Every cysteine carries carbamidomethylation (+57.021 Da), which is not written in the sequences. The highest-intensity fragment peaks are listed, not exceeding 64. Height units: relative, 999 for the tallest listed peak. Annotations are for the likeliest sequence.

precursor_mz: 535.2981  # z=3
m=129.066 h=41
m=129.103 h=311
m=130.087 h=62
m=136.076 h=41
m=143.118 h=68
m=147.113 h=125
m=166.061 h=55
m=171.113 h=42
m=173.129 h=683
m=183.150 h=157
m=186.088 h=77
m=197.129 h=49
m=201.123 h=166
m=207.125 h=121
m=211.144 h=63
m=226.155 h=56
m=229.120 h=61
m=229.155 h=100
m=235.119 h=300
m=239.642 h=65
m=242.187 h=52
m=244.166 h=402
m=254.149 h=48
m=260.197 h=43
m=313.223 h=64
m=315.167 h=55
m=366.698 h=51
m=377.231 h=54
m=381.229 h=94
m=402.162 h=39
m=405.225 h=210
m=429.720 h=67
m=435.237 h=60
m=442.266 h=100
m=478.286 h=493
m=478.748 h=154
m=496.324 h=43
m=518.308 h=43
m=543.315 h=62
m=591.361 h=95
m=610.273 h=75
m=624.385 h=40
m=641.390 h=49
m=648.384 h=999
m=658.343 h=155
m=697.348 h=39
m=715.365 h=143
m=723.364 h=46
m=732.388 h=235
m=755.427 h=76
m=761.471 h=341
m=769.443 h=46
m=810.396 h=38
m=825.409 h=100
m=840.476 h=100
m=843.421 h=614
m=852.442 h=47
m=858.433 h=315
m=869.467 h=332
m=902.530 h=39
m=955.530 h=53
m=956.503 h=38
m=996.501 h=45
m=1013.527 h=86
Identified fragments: {"147.113": "y1", "244.166": "y2", "381.229": "y3", "239.642": "y4(2+)", "591.361": "y5", "648.384": "y6", "761.471": "y7", "242.187": "b2", "313.223": "b3", "442.266": "b4", "543.315": "b5", "658.343": "b6", "715.365": "b7", "843.421": "b8", "956.503": "b9", "1013.527": "b10", "129.103": "y1-H2O", "130.087": "y1-NH3", "226.155": "y2-H2O", "697.348": "b7-H2O", "825.409": "b8-H2O", "996.501": "b10-NH3", "143.118": "int. IG-CO", "171.113": "int. IG", "183.150": "int. LP-CO", "186.088": "int. GQ", "207.125": "int. PH-CO", "211.144": "int. LP", "235.119": "int. PH", "402.162": "int. TDGQ", "405.225": "int. GLPH"}
Proposed peptide: KLAETDGQIGLPHPK
Chance of being right: 0.99
Could also be: none close
PTMs: none
Calculated mass: 1602.8730 Da
Mass error: -0.3 ppm
Explained intensity: 57%
Backbone bonds with an ion: 13 of 14
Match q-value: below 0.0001
Protein match: Bifunctional protein PutA (putA, A0A6L9JJ78)
Species: Photorhabdus laumondii
Precursor neutral mass: 1602.872 Da

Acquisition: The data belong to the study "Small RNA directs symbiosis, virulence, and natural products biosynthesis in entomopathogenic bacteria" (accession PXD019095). The sample comes from Photorhabdus laumondii. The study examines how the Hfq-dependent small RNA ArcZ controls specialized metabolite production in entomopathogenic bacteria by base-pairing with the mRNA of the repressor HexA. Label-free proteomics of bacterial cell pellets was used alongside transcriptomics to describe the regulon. Proteolysis was carried out with trypsin. The measurements were made on Q Exactive.